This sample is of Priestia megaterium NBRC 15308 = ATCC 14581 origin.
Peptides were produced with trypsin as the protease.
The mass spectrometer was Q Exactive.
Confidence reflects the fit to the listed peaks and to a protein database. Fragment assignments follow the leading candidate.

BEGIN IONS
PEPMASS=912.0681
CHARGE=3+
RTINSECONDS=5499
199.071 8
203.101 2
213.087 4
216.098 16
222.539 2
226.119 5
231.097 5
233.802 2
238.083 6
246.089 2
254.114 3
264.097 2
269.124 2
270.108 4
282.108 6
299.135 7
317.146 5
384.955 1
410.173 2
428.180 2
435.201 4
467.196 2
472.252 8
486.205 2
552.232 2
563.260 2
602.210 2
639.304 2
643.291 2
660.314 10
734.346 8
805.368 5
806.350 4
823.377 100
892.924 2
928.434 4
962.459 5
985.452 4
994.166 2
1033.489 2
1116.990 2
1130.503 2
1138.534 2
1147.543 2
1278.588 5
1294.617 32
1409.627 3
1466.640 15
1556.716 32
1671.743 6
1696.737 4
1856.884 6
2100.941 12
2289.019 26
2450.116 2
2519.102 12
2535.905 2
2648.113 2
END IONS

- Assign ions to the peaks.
  435.201 [y(3)] | 563.260 [y(4)] | 660.314 [y(5)] | 823.377 [y(6)] | 1294.617 [y(10)] | 1556.716 [y(12)] | 1671.743 [y(13)] | 892.924 [y(14)²⁺] | 928.434 [y(15)²⁺] | 985.452 [y(16)²⁺] | 2100.941 [y(17)] | 2289.019 [y(19)] | 2519.102 [y(21)] | 216.098 [b(2)] | 317.146 [b(3)] | 643.291 [y(5)-NH3] | 805.368 [y(6)-H2O] | 806.350 [y(6)-NH3] | 639.304 [y(10)-NH3²⁺] | 199.071 [b(2)-NH3] | 299.135 [b(3)-H2O] | 428.180 [b(4)-H2O] | 203.101 [int TE-CO] | 213.087 [int TE-H2O] | 226.119 [int PQ] | 231.097 [int TE] | 246.089 [int MN] | 472.252 [int DRLS] | 486.205 [int PQME]

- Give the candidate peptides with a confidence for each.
  SQTEGMMNAIDFDRLSDYPQMER
Reliability: almost certain, 99%

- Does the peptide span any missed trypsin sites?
  1 left uncut: after R14.

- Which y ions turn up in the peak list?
  y3, y4, y5, y6, y10, y12, y13, y14, y15, y16, y17, y19 and y21.

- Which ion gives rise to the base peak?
  m/z 823.377 is assigned as y(6), that is, the last 6 residues (YPQMER), charge 1+.